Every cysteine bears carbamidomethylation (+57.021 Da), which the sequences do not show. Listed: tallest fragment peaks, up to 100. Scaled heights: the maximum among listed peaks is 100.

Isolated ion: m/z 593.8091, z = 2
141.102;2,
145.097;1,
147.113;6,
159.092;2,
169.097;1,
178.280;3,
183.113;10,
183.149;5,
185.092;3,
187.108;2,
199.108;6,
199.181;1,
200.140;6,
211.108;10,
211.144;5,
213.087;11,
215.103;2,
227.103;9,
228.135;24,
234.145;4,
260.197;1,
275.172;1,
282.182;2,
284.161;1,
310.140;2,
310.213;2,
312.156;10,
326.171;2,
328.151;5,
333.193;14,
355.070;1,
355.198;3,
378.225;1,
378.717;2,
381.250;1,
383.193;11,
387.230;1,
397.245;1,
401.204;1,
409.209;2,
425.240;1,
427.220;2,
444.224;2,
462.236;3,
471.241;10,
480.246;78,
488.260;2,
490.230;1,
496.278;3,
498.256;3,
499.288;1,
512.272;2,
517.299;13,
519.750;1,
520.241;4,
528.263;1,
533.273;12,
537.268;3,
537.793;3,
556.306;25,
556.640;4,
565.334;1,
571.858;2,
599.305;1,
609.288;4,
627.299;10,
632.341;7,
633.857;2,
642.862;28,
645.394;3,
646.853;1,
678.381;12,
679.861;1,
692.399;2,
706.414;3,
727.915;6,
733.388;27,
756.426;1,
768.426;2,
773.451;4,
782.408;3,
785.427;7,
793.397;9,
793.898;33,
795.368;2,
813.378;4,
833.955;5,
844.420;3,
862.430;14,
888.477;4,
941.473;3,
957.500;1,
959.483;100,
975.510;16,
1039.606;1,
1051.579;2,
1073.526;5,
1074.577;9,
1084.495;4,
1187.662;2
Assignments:
y1 +K 147.113
y2 +W 333.193
y3 +E 462.236
y4 +A 533.273
y5 +V 632.341
y6 +T 733.388
y7 +E 862.430
y8 +P 959.483
y8^2 480.246
y9 +N 1073.526
y9^2 537.268
b2 +IN 228.135
y3-H2O 444.224
y7-H2O 844.420
y8-H2O 941.473
y8-H2O^2 471.241
y9-H2O^2 528.263
b2-NH3 211.108
a2 200.140
PE-CO internal 199.108
PE internal 227.103
PET-H2O internal 310.140
PET internal 328.151
ETVA internal 401.204
PETV internal 427.220
PETVA internal 498.256
PETVAE internal 627.299
immonium W 159.092
Candidate peptides:
#1 INPETVAEWK: 99%
Precursor error: +0.6 ppm
Matched intensity: 53%
Bonds covered: 9 of 9
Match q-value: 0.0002
From protein: ORC ubiquitin ligase 1 (OBI1, Q5W0B1)
Location: 152-161
Organism: Homo sapiens
Order not fixed by the main ion series: none
Probably co-isolated: IPDVAPIVSDQKPSVSK (3+), giving b2 211.144, y2 234.145, b3 326.171, b4 425.240, b5 496.278, y5 517.299, y6 645.394, b7 706.414, y7 773.451, y8 888.477, y9 975.510, y10 1074.577, y11 1187.662

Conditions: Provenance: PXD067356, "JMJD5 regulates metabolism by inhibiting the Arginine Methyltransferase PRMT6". The study's record names Homo sapiens and Mus musculus. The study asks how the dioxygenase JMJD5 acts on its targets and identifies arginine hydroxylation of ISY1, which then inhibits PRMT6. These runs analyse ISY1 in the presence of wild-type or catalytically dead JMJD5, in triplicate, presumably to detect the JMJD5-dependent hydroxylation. Sample conditions: genotype: JMJD5 wild type. The enzyme used for digestion was trypsin. These are HCD spectra acquired on Orbitrap Fusion Lumos.